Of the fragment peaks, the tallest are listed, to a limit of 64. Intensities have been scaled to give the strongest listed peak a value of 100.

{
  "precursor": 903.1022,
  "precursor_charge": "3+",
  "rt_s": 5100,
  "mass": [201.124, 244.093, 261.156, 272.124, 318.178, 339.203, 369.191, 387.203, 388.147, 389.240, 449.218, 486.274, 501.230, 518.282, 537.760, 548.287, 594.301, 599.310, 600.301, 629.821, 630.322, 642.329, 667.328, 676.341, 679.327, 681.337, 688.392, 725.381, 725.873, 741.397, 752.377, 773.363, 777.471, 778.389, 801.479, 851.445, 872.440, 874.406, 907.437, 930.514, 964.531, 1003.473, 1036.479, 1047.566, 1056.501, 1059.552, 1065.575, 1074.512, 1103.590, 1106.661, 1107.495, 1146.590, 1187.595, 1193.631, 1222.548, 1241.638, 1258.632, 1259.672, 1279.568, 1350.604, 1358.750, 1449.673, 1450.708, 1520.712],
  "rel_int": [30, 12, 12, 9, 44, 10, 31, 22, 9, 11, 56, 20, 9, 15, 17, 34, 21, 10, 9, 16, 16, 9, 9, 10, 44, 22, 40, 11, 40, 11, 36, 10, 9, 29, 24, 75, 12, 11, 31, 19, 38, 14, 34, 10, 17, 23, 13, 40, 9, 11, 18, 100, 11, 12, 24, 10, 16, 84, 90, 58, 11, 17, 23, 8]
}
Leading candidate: VTWVSSVDEALAVAGDAEEVMVMGGGK
Confidence: 99%
Modifications: none | Monoisotopic mass: 2706.2881 Da | Bonds covered: 18 of 26 | Order taken from the database: V1-T2, S5-E9, D16-A17, G25-K27
Identified fragments: 201.12 is b2; 244.09 is internal AGD; 261.16 is y3; 318.18 is y4; 369.19 is b3-H2O; 387.20 is b3; 449.22 is y5; 486.27 is b4; 548.29 is y6; 642.33 is b6-H2O; 679.33 is y7; 741.40 is b7-H2O; 778.39 is y8; 907.44 is y9; 1003.47 is b9; 1036.48 is y10; 1056.50 is b10-H2O; 1074.51 is b10; 1187.60 is b11; 1222.55 is y12; 1258.63 is b12; 1279.57 is y13; 1350.60 is y14; 1449.67 is y15; 1520.71 is y16

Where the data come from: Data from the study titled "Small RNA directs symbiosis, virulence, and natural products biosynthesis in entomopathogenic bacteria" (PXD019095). Sample species: Photorhabdus laumondii. Cell pellets lysed in deoxycholate buffer, reduced with TCEP, alkylated with chloroacetamide, trypsin digested, desalted on C18 spin columns; nanoLC C18 30 min gradient on Q Exactive Plus, label-free quantification. The peptides come from proteins digested with trypsin.